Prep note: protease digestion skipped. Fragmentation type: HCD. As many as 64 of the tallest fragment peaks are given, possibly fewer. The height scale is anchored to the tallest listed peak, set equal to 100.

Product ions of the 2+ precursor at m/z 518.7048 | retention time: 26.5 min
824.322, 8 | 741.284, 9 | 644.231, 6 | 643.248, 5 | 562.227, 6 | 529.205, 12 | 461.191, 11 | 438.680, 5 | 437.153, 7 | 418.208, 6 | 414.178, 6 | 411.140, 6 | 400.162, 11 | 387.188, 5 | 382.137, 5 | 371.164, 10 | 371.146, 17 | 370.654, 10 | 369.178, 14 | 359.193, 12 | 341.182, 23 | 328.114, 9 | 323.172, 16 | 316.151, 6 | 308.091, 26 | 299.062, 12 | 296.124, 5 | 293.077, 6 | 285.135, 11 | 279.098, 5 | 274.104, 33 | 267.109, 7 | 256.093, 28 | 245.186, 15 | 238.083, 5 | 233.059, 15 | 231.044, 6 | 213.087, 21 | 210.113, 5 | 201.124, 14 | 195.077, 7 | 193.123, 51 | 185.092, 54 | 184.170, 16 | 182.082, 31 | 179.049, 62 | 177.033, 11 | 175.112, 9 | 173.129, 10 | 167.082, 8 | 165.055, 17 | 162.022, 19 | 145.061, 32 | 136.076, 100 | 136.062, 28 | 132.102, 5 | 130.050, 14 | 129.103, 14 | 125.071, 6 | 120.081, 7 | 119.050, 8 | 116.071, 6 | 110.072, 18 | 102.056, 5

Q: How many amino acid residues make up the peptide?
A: Residue count: 8.

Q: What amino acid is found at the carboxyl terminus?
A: Y, tyrosine.

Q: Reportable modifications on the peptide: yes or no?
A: The answer is no.

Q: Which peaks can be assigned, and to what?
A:
102.056 → immonium E
110.072 → immonium H
120.081 → immonium F
136.076 → immonium Y
182.082 → y1+
185.092 → a2+
195.077 → b2-H2O+
213.087 → b2+
279.098 → y2-NH3+
296.124 → y2+
328.114 → b3+
371.146 → b6++
400.162 → internal DFH
414.178 → internal FHE
461.191 → y7++
529.205 → internal DFHE
562.227 → y4+
741.284 → b6+
824.322 → y6+

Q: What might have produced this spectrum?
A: DPDFHENY [near certain, 99%]

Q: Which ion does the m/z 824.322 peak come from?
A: m/z 824.322 is y6+: the last 6 residues (DFHENY), charge 1+.

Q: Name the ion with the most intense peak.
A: For m/z 136.076, the assignment is immonium Y: the immonium ion of tyrosine.